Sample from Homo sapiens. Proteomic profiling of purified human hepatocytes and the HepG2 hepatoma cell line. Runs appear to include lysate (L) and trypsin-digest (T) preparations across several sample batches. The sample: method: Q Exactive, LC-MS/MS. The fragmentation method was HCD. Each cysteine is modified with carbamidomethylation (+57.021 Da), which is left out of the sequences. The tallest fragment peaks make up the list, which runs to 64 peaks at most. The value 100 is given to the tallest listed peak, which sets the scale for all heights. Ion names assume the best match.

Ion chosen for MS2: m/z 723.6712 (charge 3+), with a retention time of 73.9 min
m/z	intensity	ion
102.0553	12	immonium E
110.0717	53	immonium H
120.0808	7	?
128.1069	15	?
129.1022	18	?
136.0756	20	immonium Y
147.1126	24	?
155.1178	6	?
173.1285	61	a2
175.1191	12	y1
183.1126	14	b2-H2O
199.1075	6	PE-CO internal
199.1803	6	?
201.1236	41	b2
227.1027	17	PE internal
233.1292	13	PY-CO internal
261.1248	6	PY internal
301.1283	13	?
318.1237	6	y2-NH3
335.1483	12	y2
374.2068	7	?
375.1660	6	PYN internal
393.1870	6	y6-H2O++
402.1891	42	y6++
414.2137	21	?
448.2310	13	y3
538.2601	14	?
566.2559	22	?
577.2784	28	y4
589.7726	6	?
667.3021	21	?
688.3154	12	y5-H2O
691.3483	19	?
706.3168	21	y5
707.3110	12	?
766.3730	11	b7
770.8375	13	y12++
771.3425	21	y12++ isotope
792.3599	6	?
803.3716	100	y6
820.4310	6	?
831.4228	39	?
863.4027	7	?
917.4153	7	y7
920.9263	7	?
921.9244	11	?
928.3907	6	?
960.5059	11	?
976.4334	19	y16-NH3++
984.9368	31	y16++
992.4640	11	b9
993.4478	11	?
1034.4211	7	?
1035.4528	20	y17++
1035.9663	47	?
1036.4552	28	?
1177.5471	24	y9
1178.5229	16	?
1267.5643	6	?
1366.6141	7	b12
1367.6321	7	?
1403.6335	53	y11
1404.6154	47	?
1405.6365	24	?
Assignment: VTEDALHPEPYNPEEICR 0.99
Mods: only the fixed ones
Formula: C93H141N25O33S
Monoisotopic mass: 2167.9844 Da
Precursor error: +3.4 ppm
Matched intensity: 59%
Bonds covered: 12 of 17
Species: Homo sapiens